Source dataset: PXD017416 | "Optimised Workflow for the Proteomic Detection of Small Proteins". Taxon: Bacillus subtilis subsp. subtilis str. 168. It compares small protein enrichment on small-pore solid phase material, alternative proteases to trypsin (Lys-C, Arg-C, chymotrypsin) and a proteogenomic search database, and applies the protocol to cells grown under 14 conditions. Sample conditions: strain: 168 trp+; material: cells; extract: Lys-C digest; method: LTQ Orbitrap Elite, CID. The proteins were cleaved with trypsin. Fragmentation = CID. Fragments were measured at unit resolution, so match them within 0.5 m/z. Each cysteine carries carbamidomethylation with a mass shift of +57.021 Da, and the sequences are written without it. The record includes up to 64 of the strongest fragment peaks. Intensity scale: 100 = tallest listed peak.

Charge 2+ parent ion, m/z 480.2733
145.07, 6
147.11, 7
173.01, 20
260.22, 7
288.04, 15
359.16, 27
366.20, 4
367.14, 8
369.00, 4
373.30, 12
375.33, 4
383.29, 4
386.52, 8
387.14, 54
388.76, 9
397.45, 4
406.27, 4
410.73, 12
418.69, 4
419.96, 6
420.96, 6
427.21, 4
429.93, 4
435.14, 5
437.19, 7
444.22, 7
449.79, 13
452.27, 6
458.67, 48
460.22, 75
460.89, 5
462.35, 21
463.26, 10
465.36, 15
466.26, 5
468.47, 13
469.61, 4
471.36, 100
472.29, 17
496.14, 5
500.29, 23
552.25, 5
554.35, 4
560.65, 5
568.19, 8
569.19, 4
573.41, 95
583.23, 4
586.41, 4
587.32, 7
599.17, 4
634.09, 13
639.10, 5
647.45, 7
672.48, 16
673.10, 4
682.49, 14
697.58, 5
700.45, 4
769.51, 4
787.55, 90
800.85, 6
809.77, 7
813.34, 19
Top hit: [Carbamyl]-EDVLSILK
ID confidence: 90%
Modifications: carbamylation on the N-terminus | Monoisotopic mass: 958.5335 Da | Error: -1.5 ppm | Explained intensity: 61% | Observed mass: 958.532 Da | Order taken from the database: none
Peak annotations:
* 145.07 = a1
* 147.11 = y1
* 173.01 = b1
* 260.22 = y2
* 288.04 = b2
* 359.16 = a3
* 373.30 = y3
* 387.14 = b3
* 460.22 = y4
* 471.36 = precursor-H2O(2+)
* 500.29 = b4
* 573.41 = y5
* 587.32 = b5
* 672.48 = y6
* 700.45 = b6
* 769.51 = y7-H2O
* 787.55 = y7
* 813.34 = b7